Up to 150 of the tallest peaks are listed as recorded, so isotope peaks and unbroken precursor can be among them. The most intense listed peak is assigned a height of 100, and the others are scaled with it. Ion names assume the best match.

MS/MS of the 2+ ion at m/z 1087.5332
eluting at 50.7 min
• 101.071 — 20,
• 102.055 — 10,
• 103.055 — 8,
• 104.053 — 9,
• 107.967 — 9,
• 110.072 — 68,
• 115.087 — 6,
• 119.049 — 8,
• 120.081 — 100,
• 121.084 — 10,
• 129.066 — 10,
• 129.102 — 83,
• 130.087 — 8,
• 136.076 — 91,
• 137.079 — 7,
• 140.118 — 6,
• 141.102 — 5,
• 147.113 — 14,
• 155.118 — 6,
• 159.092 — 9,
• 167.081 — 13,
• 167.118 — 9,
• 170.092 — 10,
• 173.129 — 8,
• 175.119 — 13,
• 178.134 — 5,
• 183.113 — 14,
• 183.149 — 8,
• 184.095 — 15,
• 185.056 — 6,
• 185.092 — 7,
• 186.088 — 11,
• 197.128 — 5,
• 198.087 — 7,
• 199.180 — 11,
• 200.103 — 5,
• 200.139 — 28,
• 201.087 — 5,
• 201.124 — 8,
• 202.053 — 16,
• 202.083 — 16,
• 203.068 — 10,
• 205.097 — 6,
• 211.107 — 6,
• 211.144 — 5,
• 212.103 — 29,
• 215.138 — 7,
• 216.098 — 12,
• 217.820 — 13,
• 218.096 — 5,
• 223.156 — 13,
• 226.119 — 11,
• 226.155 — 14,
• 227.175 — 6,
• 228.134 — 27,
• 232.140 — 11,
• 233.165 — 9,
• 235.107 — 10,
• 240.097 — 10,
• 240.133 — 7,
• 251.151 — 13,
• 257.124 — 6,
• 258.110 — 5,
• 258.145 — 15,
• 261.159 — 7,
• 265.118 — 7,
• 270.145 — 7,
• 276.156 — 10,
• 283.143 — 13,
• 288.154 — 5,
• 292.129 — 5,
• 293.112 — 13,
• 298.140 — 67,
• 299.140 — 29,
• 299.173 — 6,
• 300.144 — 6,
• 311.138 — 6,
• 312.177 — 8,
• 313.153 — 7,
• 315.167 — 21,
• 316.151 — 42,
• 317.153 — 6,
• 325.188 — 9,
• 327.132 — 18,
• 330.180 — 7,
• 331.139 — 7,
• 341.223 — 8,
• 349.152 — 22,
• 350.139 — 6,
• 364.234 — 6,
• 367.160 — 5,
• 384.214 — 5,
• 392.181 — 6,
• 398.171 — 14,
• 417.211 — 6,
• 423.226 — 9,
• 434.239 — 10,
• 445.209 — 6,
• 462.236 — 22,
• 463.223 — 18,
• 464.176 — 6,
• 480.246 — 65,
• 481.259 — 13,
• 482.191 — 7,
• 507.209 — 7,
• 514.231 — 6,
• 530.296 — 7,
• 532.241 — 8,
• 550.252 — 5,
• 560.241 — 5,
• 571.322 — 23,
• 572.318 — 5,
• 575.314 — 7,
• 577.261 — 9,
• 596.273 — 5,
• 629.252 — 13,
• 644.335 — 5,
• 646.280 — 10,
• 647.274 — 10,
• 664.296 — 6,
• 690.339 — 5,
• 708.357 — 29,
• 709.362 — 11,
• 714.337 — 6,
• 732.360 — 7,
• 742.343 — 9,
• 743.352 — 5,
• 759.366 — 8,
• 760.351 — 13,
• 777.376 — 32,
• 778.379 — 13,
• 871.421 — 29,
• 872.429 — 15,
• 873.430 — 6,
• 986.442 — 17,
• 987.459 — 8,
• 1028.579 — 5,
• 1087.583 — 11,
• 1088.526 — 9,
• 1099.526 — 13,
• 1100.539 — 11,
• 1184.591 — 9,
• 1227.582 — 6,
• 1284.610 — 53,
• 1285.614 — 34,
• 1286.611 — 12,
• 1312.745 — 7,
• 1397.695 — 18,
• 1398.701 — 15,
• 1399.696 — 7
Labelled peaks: y(1) +K at 147.113; y(2) +E at 276.156; y(3) +F at 423.226; y(4) +G at 480.246; y(5) +K(+100.02) at 708.357; y(6) +Y at 871.421; y(7) +D at 986.442; y(8) +L at 1099.526; y(9) +Q at 1227.582; y(10) +G at 1284.610; y(11) +I at 1397.695; b(2) +DS at 203.068; b(3) +I at 316.151; b(4) +F at 463.223; b(5) +S at 550.252; b(6) +N at 664.296; b(7) +L at 777.376; y(1)-18 at 129.102; y(1)-17 at 130.087; y(2)-18 at 258.145; y(4)-18 at 462.236; y(5)-18 at 690.339; b(2)-18 at 185.056; b(3)-18 at 298.140; b(4)-18 at 445.209; b(5)-18 at 532.241; b(6)-18 at 646.280; b(6)-17 at 647.274; b(7)-18 at 759.366; b(7)-17 at 760.351; a(3) at 288.154; int SI-28 at 173.129; int SI-18 at 183.113; int GQ at 186.088; int LI-28 at 199.180; int NL-28 at 200.139; int SI at 201.124; int SN at 202.083; int GF at 205.097; int LI at 227.175; int NL at 228.134; int IF-28 at 233.165; int FS at 235.107; int IF at 261.159; int IGQ at 299.173; int SNL at 315.167; int FSN-18 at 331.139; int FSN at 349.152; int YK(+100.02) at 392.181; int DYK(+100.02) at 507.209; int YK(+100.02)GF at 596.273; imm(Q) at 101.071; imm(E) at 102.055; imm(F) at 120.081; imm(Y) at 136.076; imm(F) 13C at 121.084; imm(Y) 13C at 137.079; b(3) 13C at 317.153; y(5) 13C at 709.362; b(7) 13C at 778.379; y(6) 13C at 872.429; y(6) 13C2 at 873.430; y(8) 13C at 1100.539; y(10) 13C at 1285.614; y(10) 13C2 at 1286.611; y(11) 13C at 1398.701; y(11) 13C2 at 1399.696
Proposed sequence: DSIFSNLIGQLDYK(+100.02)GFEK (confidence 99%)
Modifications: succinylation on K14; Chemical formula: C99H148N22O33; Theoretical neutral mass: 2173.0579 Da; Precursor error: -2.8 ppm; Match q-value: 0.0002; Protein match: Trifunctional enzyme subunit alpha, mitochondrial (Hadha, Q8BMS1); Position in protein: 423-440; Taxon: Mus musculus; Neutral mass: 2173.052 Da

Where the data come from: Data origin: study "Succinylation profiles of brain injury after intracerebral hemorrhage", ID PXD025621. Taxon: Mus musculus. Recorded for this sample: strain: C57BL/6; material: brain tissue; treatment: sham (saline injection); time: 3 days after surgery; extract: succinyllysine-enriched peptides. The peptides result from digestion with trypsin. The instrument was Q Exactive HF, and the fragmentation method was HCD.